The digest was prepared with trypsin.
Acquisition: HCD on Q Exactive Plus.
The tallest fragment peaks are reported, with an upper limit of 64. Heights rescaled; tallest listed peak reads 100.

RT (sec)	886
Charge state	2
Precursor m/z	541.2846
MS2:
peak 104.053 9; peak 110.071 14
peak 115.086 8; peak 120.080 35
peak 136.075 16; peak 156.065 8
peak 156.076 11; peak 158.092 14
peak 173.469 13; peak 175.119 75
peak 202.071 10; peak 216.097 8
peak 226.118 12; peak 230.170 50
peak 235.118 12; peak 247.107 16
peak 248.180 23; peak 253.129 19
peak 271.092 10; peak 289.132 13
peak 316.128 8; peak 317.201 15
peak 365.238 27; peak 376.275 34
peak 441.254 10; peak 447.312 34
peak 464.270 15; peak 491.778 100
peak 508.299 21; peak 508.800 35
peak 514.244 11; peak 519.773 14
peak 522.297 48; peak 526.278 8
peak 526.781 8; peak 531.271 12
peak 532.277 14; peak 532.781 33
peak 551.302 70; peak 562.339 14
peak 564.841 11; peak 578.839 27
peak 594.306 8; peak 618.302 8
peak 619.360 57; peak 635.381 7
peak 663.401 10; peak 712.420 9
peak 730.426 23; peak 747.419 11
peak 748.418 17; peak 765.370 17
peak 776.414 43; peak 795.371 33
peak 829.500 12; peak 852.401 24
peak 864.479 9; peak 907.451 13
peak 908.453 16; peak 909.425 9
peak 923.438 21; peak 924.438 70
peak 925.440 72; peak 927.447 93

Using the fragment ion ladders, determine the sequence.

Converting the precursor at m/z 541.2846 (2+) to neutral mass gives 1080.555 Da.

Take water plus a proton (19.018) as the start and read the y series from the C-terminus:
y1 175.119: +156.101 = R
y? 531.271: +356.152 = a stretch that the mass alone does not identify
y? 618.302: +87.031 = S
y? 765.370: +147.068 = F
The whole peptide (MH+) lies 316.19 above the last y ion, matching S with the terminal +229.16

b-ion series, N-terminus onward, starting at 1.007 (a proton):
b1 317.201: +316.194 = S with the terminal +229.16
b2 464.270: +147.069 = F
b3 551.302: +87.032 = S
b5 776.414: +225.112 = perhaps P + Q (order unknown)
b6 907.451: +131.037 = M
The whole peptide (MH+ - H2O) lies 156.10 above the last b ion, matching R

What the steps support is [TMT6plex]-SFS<gap 225.112>MR; they leave the rest open.

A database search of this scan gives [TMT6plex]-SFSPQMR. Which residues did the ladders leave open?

The gap of 225.112 is PQ, calculated 225.111.
Calculated mass 1080.559 Da; observed 1080.555 Da.

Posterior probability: 0.95
What each peak is: 104.053 -> immonium M, 120.080 -> immonium F, 158.092 -> y1-17, 175.119 -> y1, 230.170 -> whole tag, 289.132 -> y2-17, 317.201 -> b1, 464.270 -> b2, 514.244 -> y4-17, 531.271 -> y4, 532.277 -> precursor-18(2+), 551.302 -> b3, 618.302 -> y5, 748.418 -> a5, 765.370 -> y6, 776.414 -> b5, 907.451 -> b6